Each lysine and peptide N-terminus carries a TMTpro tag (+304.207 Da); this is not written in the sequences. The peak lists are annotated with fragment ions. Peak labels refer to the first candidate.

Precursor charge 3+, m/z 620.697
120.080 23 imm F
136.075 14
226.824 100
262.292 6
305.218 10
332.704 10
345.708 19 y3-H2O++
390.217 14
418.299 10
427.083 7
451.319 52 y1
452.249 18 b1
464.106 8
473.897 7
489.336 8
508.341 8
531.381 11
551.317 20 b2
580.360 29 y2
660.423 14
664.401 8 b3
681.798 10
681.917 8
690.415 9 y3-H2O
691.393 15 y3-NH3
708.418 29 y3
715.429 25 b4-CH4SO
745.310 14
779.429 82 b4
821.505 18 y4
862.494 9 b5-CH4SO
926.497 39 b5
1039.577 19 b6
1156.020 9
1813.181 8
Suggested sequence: M[Oxidation]VLDFLLQEK
Certainty: very high, 99%
Mods: oxidation on M1 | Molecular formula: C73[13C]14H144N14[15N]4O23S | Theoretical neutral mass: 1859.0724 Da | Backbone bonds with an ion: 9 of 9 | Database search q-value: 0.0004 | Order not fixed by the main ion series: none

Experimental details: Proteolytic enzyme: trypsin. Mass spectrometer used: Orbitrap Fusion Lumos.